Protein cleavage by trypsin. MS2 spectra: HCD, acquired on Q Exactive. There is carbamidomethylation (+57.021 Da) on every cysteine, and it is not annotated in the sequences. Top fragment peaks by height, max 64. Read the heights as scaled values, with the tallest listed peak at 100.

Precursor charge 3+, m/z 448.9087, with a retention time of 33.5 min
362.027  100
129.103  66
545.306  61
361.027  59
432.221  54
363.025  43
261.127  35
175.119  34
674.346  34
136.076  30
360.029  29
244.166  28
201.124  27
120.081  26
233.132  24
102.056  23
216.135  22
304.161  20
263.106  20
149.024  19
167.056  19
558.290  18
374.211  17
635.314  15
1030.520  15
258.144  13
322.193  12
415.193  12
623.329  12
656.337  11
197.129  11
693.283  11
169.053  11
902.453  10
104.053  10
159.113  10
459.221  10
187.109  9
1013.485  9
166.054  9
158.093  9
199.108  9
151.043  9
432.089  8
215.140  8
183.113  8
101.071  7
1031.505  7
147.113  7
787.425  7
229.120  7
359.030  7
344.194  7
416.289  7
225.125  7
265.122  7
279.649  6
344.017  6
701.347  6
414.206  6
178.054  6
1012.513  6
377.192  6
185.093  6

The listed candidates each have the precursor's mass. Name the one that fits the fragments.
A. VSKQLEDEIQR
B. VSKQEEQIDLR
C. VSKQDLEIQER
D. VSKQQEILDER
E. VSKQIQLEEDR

C, which is VSKQDLEIQER.

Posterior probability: 99%
Peak annotations: imm. Q (101.071); imm. E (102.056); y1-NH3 (158.093); a2 (159.113); y1 (175.119); b2 (187.109); b5++ (279.649); y2 (304.161); internal SKQ (344.194); y3-H2O (414.206); y3-NH3 (415.193); y3 (432.221); internal SKQD (459.221); y4 (545.306); b5 (558.290); y10++ (623.329); y5-H2O (656.337); y5 (674.346); y6 (787.425); y7 (902.453); y8-H2O (1012.513); y8-NH3 (1013.485); y8 (1030.520)